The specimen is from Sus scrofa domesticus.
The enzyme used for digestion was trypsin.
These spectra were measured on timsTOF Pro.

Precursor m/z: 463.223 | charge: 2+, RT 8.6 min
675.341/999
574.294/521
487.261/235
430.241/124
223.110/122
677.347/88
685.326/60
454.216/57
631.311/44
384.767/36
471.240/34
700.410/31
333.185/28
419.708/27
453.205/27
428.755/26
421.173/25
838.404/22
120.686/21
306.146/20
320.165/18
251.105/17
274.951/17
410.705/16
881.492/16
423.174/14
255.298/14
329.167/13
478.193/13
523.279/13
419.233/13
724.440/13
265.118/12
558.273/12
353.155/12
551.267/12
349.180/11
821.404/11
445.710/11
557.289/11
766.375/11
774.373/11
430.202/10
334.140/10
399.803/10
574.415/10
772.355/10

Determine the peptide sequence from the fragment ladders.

The precursor appears at m/z 463.223 with charge 2+; its neutral mass is 924.431 Da.

y series from the C-terminal end, starting value H2O + H+ (19.018):
y? 333.185: +314.167 = a mass that would fit K + W
y? 430.241: +97.056 = P
y? 487.261: +57.020 = G
y? 574.294: +87.033 = S
y? 675.341: +101.047 = T
y? 838.404: +163.063 = Y
What remains between the final y ion and the whole peptide (MH+)? 87.03 = S

Result: SYTSGP<314.167>, incomplete where a mass is shown.

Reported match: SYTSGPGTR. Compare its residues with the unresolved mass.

314.167 = GTR (calculated 314.170)
Peptide mass: 924.430 Da (calculated).

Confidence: firm
Fragment matches:
223.110,a2
251.105,b2
265.118,internal-YT
329.167,y7-H2O 2+
333.185,y3
334.140,b3-H2O
419.708,y8 2+
421.173,b4-H2O
430.241,y4
454.216,precursor-H2O 2+
478.193,b5-H2O
487.261,y5
574.294,y6
675.341,y7
838.404,y8